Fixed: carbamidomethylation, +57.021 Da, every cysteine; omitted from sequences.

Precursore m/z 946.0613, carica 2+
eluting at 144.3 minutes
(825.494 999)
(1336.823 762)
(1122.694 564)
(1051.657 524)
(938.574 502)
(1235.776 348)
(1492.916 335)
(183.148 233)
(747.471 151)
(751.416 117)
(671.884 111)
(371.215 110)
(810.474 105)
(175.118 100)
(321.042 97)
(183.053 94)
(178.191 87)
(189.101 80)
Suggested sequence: MGPIGVTLALLPLLQQAR, 90%
Mods: none
Theoretical neutral mass: 1890.1125 Da
Error: -2.3 ppm
Share of listed intensity explained: 80%
Bond coverage: 8 of 17
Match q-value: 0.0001
From protein: Retinol dehydrogenase 5 (RDH5, Q92781)
Specificity: one end was not made by the enzyme
Order not fixed by the main ion series: M1-I4, G5-V6, P12-A17
Peaks accounted for:
175.12	y1
751.42	b8-H2O
825.49	y7
938.57	y8
1051.66	y9
1122.69	y10
1235.78	y11
1336.82	y12
1492.92	y14

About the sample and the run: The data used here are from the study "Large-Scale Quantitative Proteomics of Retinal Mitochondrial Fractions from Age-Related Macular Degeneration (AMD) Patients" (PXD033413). Biological source: Homo sapiens. The peptides result from digestion with trypsin. The instrument in this experiment was Orbitrap Fusion Lumos.